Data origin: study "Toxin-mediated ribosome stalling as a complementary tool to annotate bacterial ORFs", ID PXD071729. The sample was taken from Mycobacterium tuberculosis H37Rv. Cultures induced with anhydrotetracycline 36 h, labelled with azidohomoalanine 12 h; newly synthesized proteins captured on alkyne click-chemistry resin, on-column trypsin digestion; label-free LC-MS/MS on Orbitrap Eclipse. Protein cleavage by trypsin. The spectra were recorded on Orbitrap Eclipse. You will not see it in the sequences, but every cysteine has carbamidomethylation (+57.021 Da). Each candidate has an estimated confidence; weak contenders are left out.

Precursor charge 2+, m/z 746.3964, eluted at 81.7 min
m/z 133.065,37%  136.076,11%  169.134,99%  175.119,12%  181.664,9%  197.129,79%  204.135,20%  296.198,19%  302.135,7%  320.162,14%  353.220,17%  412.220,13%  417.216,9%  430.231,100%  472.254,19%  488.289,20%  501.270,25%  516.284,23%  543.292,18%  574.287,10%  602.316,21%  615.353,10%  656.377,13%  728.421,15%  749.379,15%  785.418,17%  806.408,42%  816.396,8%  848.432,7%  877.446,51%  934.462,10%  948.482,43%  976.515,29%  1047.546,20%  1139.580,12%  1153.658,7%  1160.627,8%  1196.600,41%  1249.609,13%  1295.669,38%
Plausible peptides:
- PVVGYVAGFTAPEGK (99%)
Calculated mass: 1490.7769 Da
Backbone bonds with an ion: 11 of 14
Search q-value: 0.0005
From protein: Succinate--CoA ligase [ADP-forming] subunit alpha (sucD, P9WGC7)
Position in protein: 241-255
Measured neutral mass: 1490.778 Da
Stretches of unproven order: P1-V2, P12-E13, G14-K15
Ions assigned:
m/z 133.065,37%[?]  136.076,11%[imm. Y]  169.134,99%[a2]  175.119,12%[?]  181.664,9%[?]  197.129,79%[b2]  204.135,20%[y2]  296.198,19%[b3]  302.135,7%[?]  320.162,14%[int VGY]  353.220,17%[b4]  412.220,13%[y4-H2O]  417.216,9%[int FTAP]  430.231,100%[y4]  472.254,19%[?]  488.289,20%[a5]  501.270,25%[y5]  516.284,23%[b5]  543.292,18%[?]  574.287,10%[?]  602.316,21%[y6]  615.353,10%[b6]  656.377,13%[?]  728.421,15%[?]  749.379,15%[y7]  785.418,17%[?]  806.408,42%[y8]  816.396,8%[?]  848.432,7%[?]  877.446,51%[y9]  934.462,10%[?]  948.482,43%[?]  976.515,29%[y10]  1047.546,20%[?]  1139.580,12%[y11]  1153.658,7%[?]  1160.627,8%[?]  1196.600,41%[y12]  1249.609,13%[?]  1295.669,38%[y13]